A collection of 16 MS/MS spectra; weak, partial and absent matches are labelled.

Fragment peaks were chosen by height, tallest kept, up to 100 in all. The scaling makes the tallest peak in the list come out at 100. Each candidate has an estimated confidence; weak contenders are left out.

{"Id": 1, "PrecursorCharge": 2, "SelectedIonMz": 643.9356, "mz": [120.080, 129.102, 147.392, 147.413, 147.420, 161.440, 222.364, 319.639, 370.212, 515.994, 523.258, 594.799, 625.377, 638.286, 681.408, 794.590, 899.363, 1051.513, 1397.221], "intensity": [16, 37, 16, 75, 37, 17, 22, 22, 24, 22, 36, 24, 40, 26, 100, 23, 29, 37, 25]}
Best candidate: no reliable match

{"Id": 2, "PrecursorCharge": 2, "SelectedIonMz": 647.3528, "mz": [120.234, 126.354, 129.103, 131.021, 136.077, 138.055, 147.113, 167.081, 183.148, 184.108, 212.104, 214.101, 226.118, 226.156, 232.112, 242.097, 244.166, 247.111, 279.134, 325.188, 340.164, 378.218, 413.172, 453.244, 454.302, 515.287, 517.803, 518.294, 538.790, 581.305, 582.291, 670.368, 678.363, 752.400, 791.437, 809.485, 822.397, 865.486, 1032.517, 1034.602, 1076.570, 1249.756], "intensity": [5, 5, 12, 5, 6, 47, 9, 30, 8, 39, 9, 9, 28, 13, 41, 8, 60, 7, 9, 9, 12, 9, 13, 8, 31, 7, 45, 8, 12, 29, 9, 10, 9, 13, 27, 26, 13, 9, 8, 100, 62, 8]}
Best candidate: QMPQNIQPIPK, 95%
Mods: none
Chemical formula: C57H96N16O16S
Intensity explained: 53%
Matched peaks: 147.113 (y1), 244.166 (y2), 454.302 (y4), 809.485 (y7), 1034.602 (y9), 517.803 (y9^2+), 129.103 (y1-H2O), 226.156 (y2-H2O), 242.097 (b2-H2O), 822.397 (b7-H2O), 232.112 (a2), 226.118 (internal-PQ), 340.164 (internal-PQN), 453.244 (internal-PQNI), 581.305 (internal-PQNIQ)

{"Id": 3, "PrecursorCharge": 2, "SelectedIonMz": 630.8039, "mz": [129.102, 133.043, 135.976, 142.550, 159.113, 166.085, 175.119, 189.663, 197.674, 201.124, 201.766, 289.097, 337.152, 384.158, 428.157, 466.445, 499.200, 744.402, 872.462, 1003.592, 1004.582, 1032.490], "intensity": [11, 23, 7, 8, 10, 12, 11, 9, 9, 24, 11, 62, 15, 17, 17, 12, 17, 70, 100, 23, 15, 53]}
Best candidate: EVC(+57.02)GALGAGEAAR, 90%
Mods: carbamidomethylation on C3
Chemical formula: C50H85N17O19S
Intensity explained: 70%
Matched peaks: 175.119 (y1), 744.402 (y8), 872.462 (y10), 1032.490 (y11), 428.157 (b4-H2O), 499.200 (b5-H2O), 201.124 (a2), 289.097 (internal-C(+57.02)GA), 133.043 (C(cam) immonium)

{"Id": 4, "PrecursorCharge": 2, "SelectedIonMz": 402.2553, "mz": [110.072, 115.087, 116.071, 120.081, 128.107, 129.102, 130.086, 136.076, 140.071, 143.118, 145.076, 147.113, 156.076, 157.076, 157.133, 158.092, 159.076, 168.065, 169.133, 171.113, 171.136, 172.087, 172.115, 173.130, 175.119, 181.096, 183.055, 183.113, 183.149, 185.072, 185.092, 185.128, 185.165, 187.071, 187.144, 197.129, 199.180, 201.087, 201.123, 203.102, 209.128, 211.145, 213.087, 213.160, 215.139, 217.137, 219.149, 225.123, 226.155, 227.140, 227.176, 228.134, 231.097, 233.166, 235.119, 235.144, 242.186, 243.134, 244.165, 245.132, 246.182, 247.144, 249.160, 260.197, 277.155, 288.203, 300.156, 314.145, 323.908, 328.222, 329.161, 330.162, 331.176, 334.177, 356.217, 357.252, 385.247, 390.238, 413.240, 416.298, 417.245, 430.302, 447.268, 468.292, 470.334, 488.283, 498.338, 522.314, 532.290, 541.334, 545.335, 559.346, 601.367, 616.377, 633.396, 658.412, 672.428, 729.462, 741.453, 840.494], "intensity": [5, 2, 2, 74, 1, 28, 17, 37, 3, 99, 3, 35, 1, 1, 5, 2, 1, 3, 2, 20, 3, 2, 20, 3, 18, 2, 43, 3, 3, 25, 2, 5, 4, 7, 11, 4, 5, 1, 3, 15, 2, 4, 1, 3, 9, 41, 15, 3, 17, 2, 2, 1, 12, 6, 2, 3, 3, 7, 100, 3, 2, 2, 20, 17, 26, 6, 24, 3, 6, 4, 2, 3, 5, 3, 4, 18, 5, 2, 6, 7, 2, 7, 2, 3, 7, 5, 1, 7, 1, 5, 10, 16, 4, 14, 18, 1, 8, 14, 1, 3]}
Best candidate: AVYLLPK, 75%
Matched peaks: 147.113 (y1), 244.165 (y2), 357.252 (y3), 470.334 (y4), 633.396 (y5), 171.113 (b2), 334.177 (b3), 129.102 (y1-H2O), 130.086 (y1-NH3), 226.155 (y2-H2O), 227.140 (y2-NH3), 616.377 (y5-NH3), 143.118 (a2), 390.238 (internal-YLL), 136.076 (Y immonium)

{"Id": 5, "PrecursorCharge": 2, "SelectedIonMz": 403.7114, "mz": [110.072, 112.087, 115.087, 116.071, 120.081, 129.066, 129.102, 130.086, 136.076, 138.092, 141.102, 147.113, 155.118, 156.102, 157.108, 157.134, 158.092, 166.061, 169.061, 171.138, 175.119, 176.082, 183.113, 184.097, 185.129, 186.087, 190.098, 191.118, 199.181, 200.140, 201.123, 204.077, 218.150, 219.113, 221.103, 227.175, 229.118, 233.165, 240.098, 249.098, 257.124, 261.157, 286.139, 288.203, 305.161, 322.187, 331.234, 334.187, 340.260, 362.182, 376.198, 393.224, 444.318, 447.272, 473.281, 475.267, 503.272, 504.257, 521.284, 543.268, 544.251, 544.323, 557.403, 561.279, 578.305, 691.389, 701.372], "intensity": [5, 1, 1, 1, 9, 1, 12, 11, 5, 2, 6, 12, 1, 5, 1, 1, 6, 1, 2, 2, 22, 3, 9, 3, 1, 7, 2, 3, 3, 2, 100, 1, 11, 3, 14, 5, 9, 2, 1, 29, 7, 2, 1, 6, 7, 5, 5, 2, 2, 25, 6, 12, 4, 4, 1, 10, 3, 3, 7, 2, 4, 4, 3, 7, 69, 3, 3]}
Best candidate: DLGQAFR, 95%
Mods: none
Chemical formula: C35H55N11O11
Intensity explained: 55%
Matched peaks: 175.119 (y1), 322.187 (y2), 393.224 (y3), 521.284 (y4), 578.305 (y5), 691.389 (y6), 229.118 (b2), 286.139 (b3), 157.108 (y1-H2O), 158.092 (y1-NH3), 305.161 (y2-NH3), 376.198 (y3-NH3), 503.272 (y4-H2O), 504.257 (y4-NH3), 561.279 (y5-NH3), 201.123 (a2), 186.087 (internal-GQ), 191.118 (internal-AF-CO), 219.113 (internal-AF), 257.124 (internal-GQA), 112.087 (R-NH3 immonium), 120.081 (F immonium)

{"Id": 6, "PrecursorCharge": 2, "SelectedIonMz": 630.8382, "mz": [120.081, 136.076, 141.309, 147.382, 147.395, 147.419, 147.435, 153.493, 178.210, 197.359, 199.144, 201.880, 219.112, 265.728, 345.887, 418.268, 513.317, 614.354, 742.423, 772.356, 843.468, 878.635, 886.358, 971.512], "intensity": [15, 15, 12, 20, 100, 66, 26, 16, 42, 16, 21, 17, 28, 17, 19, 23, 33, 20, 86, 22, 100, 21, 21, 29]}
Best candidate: DFQKGKIPGDR, 40%
Matched peaks: 742.423 (y7), 971.512 (b9), 120.081 (F immonium)

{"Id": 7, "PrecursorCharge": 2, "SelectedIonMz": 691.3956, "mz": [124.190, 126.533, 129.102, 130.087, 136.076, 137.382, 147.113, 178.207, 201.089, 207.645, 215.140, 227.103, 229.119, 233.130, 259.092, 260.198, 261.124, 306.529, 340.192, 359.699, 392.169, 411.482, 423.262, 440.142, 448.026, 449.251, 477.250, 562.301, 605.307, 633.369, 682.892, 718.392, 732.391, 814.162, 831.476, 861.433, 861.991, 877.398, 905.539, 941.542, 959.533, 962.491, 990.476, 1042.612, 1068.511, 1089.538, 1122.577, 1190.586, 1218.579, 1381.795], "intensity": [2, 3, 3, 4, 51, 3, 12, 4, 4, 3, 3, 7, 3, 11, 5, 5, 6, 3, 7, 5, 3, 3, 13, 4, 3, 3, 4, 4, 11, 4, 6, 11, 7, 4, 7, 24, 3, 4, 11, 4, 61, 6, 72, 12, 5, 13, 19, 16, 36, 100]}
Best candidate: no confident match

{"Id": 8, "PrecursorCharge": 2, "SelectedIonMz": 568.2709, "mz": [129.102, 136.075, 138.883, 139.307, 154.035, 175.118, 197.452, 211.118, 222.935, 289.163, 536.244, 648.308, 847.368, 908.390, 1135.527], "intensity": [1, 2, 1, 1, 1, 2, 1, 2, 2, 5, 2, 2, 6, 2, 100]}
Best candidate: ARMEMVENR, 90%
Mods: none
Chemical formula: C44H78N16O15S2
Intensity explained: 91%
Matched peaks: 175.118 (y1), 289.163 (y2), 648.308 (y5), 908.390 (y7), 847.368 (b7), 211.118 (b2-NH3), 1135.527 (parent)

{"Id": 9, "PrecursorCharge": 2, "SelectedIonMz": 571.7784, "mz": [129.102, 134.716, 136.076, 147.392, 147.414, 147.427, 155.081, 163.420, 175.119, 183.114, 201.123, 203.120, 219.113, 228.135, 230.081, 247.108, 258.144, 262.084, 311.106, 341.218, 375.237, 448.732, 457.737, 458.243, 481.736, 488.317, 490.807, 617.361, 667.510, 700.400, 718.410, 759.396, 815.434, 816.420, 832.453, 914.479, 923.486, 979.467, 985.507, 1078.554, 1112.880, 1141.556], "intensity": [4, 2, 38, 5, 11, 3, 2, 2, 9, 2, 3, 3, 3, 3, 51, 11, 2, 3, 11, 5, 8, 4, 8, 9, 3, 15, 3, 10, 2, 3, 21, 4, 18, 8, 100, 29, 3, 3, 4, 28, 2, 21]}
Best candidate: YM(+15.99)NTELSLR, 98%
Mods: oxidation on M2
Chemical formula: C48H79N13O17S
Intensity explained: 54%
Matched peaks: 175.119 (y1), 375.237 (y3), 488.317 (y4), 617.361 (y5), 718.410 (y6), 832.453 (y7), 311.106 (b2), 700.400 (y6-H2O), 815.434 (y7-NH3), 481.736 (y8-NH3^2+), 247.108 (b2-CH4SO), 183.114 (internal-LS-H2O), 201.123 (internal-LS), 262.084 (internal-M(+15.99)N), 136.076 (Y immonium)

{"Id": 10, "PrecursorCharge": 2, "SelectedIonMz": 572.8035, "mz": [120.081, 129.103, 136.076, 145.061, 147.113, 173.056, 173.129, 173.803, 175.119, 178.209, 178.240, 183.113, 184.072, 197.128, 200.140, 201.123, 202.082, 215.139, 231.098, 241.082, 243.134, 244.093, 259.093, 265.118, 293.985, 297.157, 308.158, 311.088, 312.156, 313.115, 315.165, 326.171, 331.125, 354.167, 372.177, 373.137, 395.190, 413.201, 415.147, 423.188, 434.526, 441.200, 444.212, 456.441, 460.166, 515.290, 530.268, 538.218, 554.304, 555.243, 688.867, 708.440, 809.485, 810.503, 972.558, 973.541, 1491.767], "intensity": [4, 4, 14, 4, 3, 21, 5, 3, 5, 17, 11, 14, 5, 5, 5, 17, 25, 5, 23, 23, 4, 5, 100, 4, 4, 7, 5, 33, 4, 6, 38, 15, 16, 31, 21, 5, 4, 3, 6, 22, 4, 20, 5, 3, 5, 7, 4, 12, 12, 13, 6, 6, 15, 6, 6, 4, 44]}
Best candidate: no confident match

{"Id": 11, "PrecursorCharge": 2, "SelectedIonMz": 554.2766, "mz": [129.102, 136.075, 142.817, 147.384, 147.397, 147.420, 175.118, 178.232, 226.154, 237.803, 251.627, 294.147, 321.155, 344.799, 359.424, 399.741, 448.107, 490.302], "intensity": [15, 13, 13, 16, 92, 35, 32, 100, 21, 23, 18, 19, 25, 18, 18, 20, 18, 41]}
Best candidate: no peptide assigned

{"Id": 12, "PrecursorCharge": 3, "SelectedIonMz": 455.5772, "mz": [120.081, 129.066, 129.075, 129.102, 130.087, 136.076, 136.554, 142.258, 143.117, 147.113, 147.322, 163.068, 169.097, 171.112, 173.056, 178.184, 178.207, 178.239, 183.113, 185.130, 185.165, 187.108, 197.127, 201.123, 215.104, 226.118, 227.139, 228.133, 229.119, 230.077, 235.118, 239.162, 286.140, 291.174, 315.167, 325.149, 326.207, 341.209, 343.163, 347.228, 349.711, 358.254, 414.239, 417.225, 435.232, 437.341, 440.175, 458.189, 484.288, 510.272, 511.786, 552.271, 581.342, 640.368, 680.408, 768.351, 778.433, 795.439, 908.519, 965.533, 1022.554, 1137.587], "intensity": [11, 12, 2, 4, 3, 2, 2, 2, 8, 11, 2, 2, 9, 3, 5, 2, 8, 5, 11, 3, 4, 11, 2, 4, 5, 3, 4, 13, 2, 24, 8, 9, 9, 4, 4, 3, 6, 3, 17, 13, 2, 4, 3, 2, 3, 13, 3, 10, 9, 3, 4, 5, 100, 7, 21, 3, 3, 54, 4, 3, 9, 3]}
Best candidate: NLDFEDSKIRK, 30%
Matched peaks: 147.113 (y1), 1022.554 (y8), 511.786 (y8^2+), 1137.587 (y9), 228.133 (b2), 343.163 (b3), 129.102 (y1-H2O), 130.087 (y1-NH3), 325.149 (b3-H2O), 315.167 (a3), 120.081 (F immonium)

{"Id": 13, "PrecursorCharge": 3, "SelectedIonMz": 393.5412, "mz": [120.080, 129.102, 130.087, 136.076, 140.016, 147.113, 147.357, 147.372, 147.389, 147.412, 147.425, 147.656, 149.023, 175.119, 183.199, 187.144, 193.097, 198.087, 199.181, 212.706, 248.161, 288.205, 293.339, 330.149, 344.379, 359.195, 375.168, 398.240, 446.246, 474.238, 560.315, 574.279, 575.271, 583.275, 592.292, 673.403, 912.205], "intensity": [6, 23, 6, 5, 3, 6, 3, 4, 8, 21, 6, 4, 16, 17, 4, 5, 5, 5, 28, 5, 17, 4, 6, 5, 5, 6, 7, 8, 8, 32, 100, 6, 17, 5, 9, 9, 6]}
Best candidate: KMDVINTETK, 95%
Mods: none
Chemical formula: C49H87N13O18S
Intensity explained: 32%
Matched peaks: 147.113 (y1), 248.161 (y2), 592.292 (y5), 375.168 (b3), 474.238 (b4), 129.102 (y1-H2O), 130.087 (y1-NH3), 359.195 (y3-H2O), 574.279 (y5-H2O), 575.271 (y5-NH3), 446.246 (a4)

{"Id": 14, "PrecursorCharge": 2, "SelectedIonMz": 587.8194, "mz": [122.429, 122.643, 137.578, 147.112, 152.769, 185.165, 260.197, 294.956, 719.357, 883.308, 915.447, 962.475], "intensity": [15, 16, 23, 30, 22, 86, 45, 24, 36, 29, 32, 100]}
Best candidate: LVDKSEQDIK, 90%
Mods: none
Chemical formula: C50H87N13O19
Intensity explained: 72%
Matched peaks: 147.112 (y1), 260.197 (y2), 719.357 (y6), 962.475 (y8), 915.447 (b8), 185.165 (a2)

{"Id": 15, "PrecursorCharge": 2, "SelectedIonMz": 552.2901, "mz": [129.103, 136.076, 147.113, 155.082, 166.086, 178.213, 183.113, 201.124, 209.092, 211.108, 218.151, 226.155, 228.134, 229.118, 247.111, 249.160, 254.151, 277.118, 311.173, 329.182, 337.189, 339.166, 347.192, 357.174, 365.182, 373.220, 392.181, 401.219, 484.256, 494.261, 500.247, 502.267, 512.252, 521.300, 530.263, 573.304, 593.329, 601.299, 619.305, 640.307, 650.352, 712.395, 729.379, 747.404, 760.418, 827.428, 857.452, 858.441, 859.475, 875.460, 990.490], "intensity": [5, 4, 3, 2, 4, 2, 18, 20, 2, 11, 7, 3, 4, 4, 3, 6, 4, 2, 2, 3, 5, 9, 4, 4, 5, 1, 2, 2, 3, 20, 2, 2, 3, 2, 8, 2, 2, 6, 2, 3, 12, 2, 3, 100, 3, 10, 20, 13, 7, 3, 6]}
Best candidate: EVQPGVFEAK, 99%
Mods: none
Chemical formula: C50H78N12O16
Intensity explained: 72%
Matched peaks: 147.113 (y1), 218.151 (y2), 347.192 (y3), 494.261 (y4), 593.329 (y5), 650.352 (y6), 747.404 (y7), 875.460 (y8), 229.118 (b2), 357.174 (b3), 129.103 (y1-H2O), 857.452 (y8-H2O), 858.441 (y8-NH3), 211.108 (b2-H2O), 339.166 (b3-H2O), 201.124 (a2), 329.182 (a3), 155.082 (internal-PG), 228.134 (internal-VQ), 254.151 (internal-PGV), 277.118 (internal-FE), 401.219 (internal-PGVF), 530.263 (internal-PGVFE), 601.299 (internal-PGVFEA)

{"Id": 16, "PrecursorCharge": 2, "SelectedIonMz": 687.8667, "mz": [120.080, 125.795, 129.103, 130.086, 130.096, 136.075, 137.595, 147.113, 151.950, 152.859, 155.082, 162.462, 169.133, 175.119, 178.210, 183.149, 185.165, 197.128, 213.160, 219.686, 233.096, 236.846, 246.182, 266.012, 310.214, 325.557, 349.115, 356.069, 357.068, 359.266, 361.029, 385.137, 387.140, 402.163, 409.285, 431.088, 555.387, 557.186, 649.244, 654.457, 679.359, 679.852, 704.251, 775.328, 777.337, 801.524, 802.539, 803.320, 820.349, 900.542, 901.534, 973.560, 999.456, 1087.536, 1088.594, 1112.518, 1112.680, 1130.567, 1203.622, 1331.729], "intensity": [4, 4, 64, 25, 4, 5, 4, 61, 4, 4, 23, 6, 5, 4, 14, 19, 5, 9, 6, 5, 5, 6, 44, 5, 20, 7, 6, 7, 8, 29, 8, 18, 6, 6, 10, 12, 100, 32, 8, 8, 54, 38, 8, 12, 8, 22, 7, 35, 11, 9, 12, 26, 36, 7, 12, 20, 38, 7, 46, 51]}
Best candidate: unidentified

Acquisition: Species listed for the study: Spodoptera frugiperda and Trichoplusia ni. The digestion used trypsin. Peaks come from MaxQuant's processed lists, in which most multiply charged fragments are given as 1+.